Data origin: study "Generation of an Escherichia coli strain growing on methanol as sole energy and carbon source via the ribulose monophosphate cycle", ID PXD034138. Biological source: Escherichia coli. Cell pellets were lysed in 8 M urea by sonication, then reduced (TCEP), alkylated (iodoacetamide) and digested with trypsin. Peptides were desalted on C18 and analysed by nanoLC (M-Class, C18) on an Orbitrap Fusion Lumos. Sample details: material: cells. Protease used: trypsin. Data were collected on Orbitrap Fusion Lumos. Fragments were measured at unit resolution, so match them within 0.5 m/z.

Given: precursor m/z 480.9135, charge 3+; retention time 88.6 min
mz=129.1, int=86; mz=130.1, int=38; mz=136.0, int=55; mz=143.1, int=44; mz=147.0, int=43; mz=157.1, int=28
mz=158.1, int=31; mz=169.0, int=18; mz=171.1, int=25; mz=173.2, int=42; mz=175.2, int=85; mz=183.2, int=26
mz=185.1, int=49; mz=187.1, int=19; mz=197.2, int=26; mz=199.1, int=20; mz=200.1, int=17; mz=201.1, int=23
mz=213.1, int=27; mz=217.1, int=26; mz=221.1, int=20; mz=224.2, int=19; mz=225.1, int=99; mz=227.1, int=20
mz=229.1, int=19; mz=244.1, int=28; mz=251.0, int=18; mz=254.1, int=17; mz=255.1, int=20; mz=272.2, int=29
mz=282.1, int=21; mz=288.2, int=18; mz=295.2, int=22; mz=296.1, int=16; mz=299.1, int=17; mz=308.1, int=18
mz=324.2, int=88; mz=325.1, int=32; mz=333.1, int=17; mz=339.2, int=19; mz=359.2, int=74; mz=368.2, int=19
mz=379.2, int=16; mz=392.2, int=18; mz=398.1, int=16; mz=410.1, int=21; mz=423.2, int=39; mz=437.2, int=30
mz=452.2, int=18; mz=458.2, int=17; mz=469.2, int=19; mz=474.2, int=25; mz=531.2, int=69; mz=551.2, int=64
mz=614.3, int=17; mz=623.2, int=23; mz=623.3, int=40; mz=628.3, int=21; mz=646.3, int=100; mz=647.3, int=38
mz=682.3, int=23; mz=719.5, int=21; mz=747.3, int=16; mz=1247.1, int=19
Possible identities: {"SHVINMLDGDALR": "very strong"}
Calculated monoisotopic mass: 1439.7191 Da
Share of listed intensity explained: 42%
Backbone bonds with an ion: 11 of 12
Stretches of unproven order: S1-H2
Ion assignments: y1-H2O = 157.1, y1-NH3 = 158.1, y1 = 175.2, a2 = 197.2, b2 = 225.1, y2 = 288.2, b3 = 324.2, b6-NH3^2 or b6-H2O^2 = 333.1, y3 = 359.2, b7^2 = 398.1, b4 = 437.2, y4 = 474.2, y5 = 531.2, b5 = 551.2, y6-H2O = 628.3, y6 = 646.3, y6 M+1 = 647.3, b6 = 682.3